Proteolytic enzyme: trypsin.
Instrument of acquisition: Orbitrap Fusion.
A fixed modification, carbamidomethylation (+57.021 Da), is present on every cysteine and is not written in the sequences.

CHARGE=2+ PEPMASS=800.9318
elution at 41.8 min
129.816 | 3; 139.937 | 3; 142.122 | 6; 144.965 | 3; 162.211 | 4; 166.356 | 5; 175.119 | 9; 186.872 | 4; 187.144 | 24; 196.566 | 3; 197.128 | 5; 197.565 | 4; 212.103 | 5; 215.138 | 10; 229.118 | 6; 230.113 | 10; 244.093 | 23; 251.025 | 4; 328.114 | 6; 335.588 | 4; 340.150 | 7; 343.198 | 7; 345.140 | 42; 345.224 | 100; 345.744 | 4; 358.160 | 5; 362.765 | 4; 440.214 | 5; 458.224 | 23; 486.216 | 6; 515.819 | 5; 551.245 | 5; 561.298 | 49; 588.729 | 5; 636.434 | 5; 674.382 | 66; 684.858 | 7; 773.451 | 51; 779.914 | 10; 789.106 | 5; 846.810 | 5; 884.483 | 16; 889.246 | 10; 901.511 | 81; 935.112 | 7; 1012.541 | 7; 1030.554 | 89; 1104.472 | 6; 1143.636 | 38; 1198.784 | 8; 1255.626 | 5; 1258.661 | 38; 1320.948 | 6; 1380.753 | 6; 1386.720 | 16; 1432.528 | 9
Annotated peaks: 175.119: y1; 187.144: a2; 197.128: b2-H2O; 212.103: int TQ-H2O; 215.138: b2; 229.118: int DL; 230.113: int TQ; 244.093: int QD; 340.150: int DLE-H2O; 343.198: b3; 345.140: int TQD; 345.224: y3; 358.160: int DLE; 440.214: b4-H2O; 458.224: b4; 486.216: int QDLE; 561.298: y5; 674.382: y6; 684.858: y12-H2O 2+; 773.451: y7; 884.483: y8-NH3; 901.511: y8; 1012.541: y9-H2O; 1030.554: y9; 1143.636: y10; 1258.661: y11; 1386.720: y12
Assignment: ITQDLEQVITDGLR, 99%
Mods: none | Chemical formula: C68H117N19O25 | Calculated monoisotopic mass: 1599.8468 Da | Precursor error: +1.4 ppm | Share of listed intensity explained: 83% | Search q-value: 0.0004 | Observed mass: 1599.849 Da | Order taken from the database: I1-T2, T10-D11, G12-L13